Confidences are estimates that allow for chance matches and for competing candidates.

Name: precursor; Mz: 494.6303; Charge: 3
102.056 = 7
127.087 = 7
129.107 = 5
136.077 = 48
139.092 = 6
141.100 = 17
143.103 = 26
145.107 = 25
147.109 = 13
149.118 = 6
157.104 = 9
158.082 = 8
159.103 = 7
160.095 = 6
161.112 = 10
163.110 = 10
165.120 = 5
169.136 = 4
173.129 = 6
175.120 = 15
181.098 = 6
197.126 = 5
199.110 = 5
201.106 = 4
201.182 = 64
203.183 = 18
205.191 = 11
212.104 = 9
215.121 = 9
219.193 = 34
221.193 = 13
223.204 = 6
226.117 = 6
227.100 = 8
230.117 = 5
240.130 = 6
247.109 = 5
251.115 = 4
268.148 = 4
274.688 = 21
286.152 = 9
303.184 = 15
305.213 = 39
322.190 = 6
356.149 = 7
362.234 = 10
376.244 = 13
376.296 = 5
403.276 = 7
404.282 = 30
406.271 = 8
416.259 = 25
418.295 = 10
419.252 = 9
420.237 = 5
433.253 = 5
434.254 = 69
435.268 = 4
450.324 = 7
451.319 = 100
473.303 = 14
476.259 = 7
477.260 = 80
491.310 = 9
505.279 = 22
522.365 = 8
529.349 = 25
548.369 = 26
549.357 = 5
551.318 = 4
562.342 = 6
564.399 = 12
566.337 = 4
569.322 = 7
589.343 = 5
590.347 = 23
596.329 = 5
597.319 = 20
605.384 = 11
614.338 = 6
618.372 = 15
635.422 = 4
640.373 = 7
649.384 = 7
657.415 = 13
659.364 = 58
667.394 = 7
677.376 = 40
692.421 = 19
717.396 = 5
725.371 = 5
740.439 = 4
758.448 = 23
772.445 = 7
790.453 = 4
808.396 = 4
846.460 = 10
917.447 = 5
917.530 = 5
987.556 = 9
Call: [iTRAQ8plex]-GDISISGPK[iTRAQ8plex]
Confidence: very strong
Calculated mass: 1480.8711 Da; Precursor mass error: -1.3 ppm; Explained intensity: 32%; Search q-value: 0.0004; Organism: Homo sapiens; Order not fixed by the main ion series: none
What each peak is:
451.32 y1+
548.37 y2+
274.69 y2++
605.38 y3+
692.42 y4+
362.23 b1+
477.26 b2+
590.35 b3+
677.38 b4+
790.45 b5+
659.36 b4-H2O+
772.45 b5-H2O+
562.34 a3+
649.38 a4+
305.21 intact tag

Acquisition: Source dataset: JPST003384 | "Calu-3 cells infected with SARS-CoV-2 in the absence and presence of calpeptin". The sample analysed here came from Homo sapiens. Experimental condition: strain: Calu-3; material: cells. The protease used was trypsin. Instrument for these spectra: TripleTOF 5600.